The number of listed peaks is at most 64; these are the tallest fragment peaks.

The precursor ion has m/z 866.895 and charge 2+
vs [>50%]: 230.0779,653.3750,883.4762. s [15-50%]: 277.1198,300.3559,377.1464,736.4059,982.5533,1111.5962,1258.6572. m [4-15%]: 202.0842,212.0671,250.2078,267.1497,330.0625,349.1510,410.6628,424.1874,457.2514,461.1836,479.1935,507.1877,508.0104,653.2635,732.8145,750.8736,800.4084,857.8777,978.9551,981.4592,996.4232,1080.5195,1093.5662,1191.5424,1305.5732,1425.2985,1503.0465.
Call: DNFFEVFT[+79.9663]PVFER[+6.0201]
P(correct): 99%
Modified residues: phosphorylation on T8 and a heavy SILAC label on R13
Elemental formula: C73[13C]6H108N17O25P
Calculated monoisotopic mass: 1731.7641 Da
Intensity explained: 76%
Backbone bonds with an ion: 6 of 12
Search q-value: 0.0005
Protein: DnaJ homolog subfamily C member 2 (DNAJC2, Q99543)
Location: 176-188
Organism: Homo sapiens
Neutral mass: 1731.775 Da
Order not fixed by the main ion series: D1-N2, F4-E5, F7-T8, P9-V10, F11-R13
Marked peaks: 457.2514 [y3] | 653.3750 [y5] | 981.4592 [y7] | 1080.5195 [y8] | 230.0779 [b2] | 377.1464 [b3] | 653.2635 [b5] | 736.4059 [y6-H3PO4] | 883.4762 [y7-H3PO4] | 982.5533 [y8-H3PO4] | 1111.5962 [y9-H3PO4] | 1191.5424 [y9-H2O] | 1258.6572 [y10-H3PO4] | 212.0671 [b2-H2O] | 507.1877 [b4-NH3] | 202.0842 [a2] | 349.1510 [a3] | 857.8777 [precursor-H2O²⁺] | 277.1198 [int. FE] | 424.1874 [int. FFE]

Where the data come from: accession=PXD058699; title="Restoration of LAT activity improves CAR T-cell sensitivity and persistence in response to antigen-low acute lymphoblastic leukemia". The sample originates from Homo sapiens. Conditions of this sample: strain: Jurkat (CD22BBz CAR clone) co-incubated with NALM6; material: cells; time: 15 min co-incubation; extract: phosphopeptides (TiO2 and Fe-NTA enrichment); fraction: high pH fraction 11. Peptides were produced with trypsin as the protease. The measurements used Q Exactive HF-X as the mass spectrometer and HCD for fragmentation.